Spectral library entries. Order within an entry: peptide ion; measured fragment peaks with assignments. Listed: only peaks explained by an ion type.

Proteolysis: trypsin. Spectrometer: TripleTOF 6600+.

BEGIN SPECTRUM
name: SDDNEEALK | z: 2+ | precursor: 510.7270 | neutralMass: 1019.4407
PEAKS
129.103/0.19 [y_1-H2O]  147.112/0.23 [y_1]  175.072/0.33 [a_2]
230.076/0.06 [int DN]  260.200/0.17 [y_2]  318.094/0.14 [b_3]
331.237/0.12 [y_3]  458.208/0.10 [y_8-H2O(2+)]  502.221/0.05 [p-NH3(2+)]
544.152/0.06 [b_5-NH3]  589.327/0.17 [y_5]  703.366/0.29 [y_6]
744.229/0.14 [b_7-NH3]  761.254/0.08 [b_7]  801.360/0.12 [y_7-NH3]
818.385/1.00 [y_7]  856.334/0.08 [b_8-H2O]  874.334/0.08 [b_8]
915.396/0.08 [y_8-H2O]  933.423/0.24 [y_8]
END SPECTRUM
Estimated confidence: confident, 99%

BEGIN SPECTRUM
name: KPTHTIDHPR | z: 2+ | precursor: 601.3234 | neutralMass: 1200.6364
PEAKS
272.174/0.37 [y_2]  318.155/0.25 [int PTH-H2O]  336.164/0.25 [int PTH]
409.232/1.00 [y_3]  537.275/0.25 [y_9(2+)]  592.317/0.86 [p-H2O(2+)]
738.383/0.37 [y_6]  793.428/0.62 [b_7]  875.440/0.37 [y_7]
930.479/0.50 [b_8]  958.501/0.25 [y_8-H2O]  976.494/0.12 [y_8]
1073.560/0.62 [y_9]
END SPECTRUM
Estimated confidence: confident, 99%

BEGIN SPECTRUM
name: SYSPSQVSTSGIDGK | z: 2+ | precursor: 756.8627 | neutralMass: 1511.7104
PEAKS
204.132/0.19 [y_2]  223.107/0.57 [a_2]  251.105/0.25 [b_2]
319.163/0.18 [y_3]  320.122/0.15 [b_3-H2O]  338.130/0.11 [b_3]
400.181/0.15 [int SPSQ]  412.220/0.08 [int PSQV]  489.264/0.10 [y_5]
504.210/0.08 [b_5-H2O]  576.299/0.15 [y_6]  623.300/0.15 [y_13-NH3(2+)]
677.344/0.11 [y_7]  749.347/0.15 [b_7]  764.386/0.72 [y_8]
863.445/0.61 [y_9]  991.520/0.23 [y_10]  1078.545/0.18 [y_11]
1157.600/0.08 [y_12-H2O]  1158.573/0.11 [y_12-NH3]  1175.589/1.00 [y_12]
1262.624/0.76 [y_13]  1512.720/0.50 [p]
END SPECTRUM
Estimated confidence: confident, 99%

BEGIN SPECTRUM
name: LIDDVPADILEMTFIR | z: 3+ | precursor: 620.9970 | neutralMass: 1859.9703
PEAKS
199.179/0.22 [a_2]  227.172/0.06 [b_2]  288.200/0.06 [y_2]
435.264/0.13 [y_3]  443.209/0.10 [int IDDV]  457.237/0.06 [b_4]
536.319/0.61 [y_4]  639.329/0.13 [int PADILE]  644.342/0.06 [y_11-H2O(2+)]
653.347/0.19 [b_6]  667.359/0.64 [y_5]  778.390/0.17 [y_6-H2O]
796.406/1.00 [y_6]  839.418/0.61 [b_8]  909.484/0.48 [y_7]
934.486/0.06 [b_9-H2O]  952.500/0.41 [b_9]  1022.577/0.06 [y_8]
1137.592/0.03 [y_9]  1194.610/0.06 [b_11]  1208.625/0.10 [y_10]
1287.696/0.03 [y_11-H2O]  1305.687/0.06 [y_11]
END SPECTRUM
Estimated confidence: confident, 99%